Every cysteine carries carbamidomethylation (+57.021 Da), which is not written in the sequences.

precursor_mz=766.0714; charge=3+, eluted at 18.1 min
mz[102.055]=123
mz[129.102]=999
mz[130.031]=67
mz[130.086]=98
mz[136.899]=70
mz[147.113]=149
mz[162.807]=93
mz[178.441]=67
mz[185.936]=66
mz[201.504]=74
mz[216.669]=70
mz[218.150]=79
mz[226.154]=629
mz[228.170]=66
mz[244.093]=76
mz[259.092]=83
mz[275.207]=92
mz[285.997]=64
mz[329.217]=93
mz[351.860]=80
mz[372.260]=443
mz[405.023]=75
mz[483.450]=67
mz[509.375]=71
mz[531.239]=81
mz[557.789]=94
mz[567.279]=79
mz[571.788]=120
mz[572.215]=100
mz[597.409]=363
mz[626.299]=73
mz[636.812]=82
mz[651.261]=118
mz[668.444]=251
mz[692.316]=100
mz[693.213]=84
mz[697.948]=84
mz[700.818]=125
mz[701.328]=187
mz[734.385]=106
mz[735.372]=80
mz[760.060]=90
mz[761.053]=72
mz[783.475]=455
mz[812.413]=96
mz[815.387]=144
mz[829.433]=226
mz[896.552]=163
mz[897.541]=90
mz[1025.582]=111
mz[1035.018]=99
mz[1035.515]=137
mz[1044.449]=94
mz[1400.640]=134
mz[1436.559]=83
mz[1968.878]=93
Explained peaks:
102.055,imm(E)
129.102,y1-H2O
130.086,y1-NH3
147.113,y1
226.154,int. PK
228.170,b2
244.093,int. NE
259.092,int. EE
275.207,y2
329.217,b3
372.260,y3
571.788,b10 2+
572.215,int. PSEEE
597.409,y5
668.444,y6
692.316,b12-NH3 2+
700.818,b12 2+
734.385,y13 2+
760.060,p-H2O 3+
783.475,y7
812.413,b7-NH3
829.433,b7
896.552,y8
1025.582,y9
1035.018,y18 2+
1035.515,y18 2+ isotope
1400.640,b12
Call: KVTKNEEPSEEEIDAPKPKK
Estimated confidence: 0.99
Lower-ranked matches: none found
Formula: C99H166N26O36; Error: -1.5 ppm; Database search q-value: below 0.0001; Protein match: Nucleolar RNA helicase 2 (DDX21, Q9NR30); Protein positions: 113-132; Order not shown by the fragments: K1-V2, K4-E7, P8-E10, P16-K17

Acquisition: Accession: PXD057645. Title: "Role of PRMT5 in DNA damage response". Species of origin: Homo sapiens. The study examines PRMT5, a symmetric arginine dimethyltransferase, and its interacting nuclear and mitochondrial proteins in human cells, and evaluates arginine methylation of these partners. Sample conditions: treatment: untreated. Proteins were subjected to digestion with trypsin. Instrument: Orbitrap Exploris 240; fragmentation: HCD.